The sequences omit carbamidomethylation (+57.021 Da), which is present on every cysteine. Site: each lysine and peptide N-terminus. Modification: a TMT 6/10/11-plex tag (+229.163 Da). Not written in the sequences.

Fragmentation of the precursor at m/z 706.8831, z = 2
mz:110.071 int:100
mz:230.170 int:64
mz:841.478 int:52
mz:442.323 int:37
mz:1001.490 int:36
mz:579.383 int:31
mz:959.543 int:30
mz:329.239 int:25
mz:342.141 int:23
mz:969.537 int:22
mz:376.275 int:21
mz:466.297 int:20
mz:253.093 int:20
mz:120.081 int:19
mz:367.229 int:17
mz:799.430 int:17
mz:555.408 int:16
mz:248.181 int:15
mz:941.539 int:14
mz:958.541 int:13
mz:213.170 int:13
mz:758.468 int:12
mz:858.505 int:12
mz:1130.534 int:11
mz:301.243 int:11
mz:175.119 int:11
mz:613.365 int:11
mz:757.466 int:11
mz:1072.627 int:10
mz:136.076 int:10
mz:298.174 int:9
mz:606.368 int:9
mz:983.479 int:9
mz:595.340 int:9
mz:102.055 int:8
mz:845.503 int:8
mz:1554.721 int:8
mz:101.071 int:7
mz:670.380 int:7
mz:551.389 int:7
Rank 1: VLLSDSNLHDA
Probability correct: 99%
Alternatives: -
Molecular formula: C58[13C]4H102N15[15N]O21
Calculated mass: 1411.7510 Da
Share of listed intensity explained: 38%
Backbone bonds with an ion: 6 of 10
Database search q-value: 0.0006
Taxon: Homo sapiens
Observed mass: 1411.752 Da
Order not shown by the fragments: S4-D5, S6-N7, H9-A11
Explained peaks: [(110.07, "Imm-H"), (230.17, "whole tag"), (301.24, "a1"), (329.24, "b1"), (342.14, "y3"), (442.32, "b2"), (555.41, "b3"), (757.47, "b5"), (958.54, "b7")]

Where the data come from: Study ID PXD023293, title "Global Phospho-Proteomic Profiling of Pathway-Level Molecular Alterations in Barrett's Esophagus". Species: Homo sapiens. The sample: material: esophageal biopsy; multiplexed: Barrett's esophagus, paired adjacent normal and non-Barrett's control biopsies. Digestion: trypsin. Which instrument? Q Exactive HF-X. These are deconvoluted peaks, so an ion of higher charge, the precursor included, can appear at its 1+ m/z.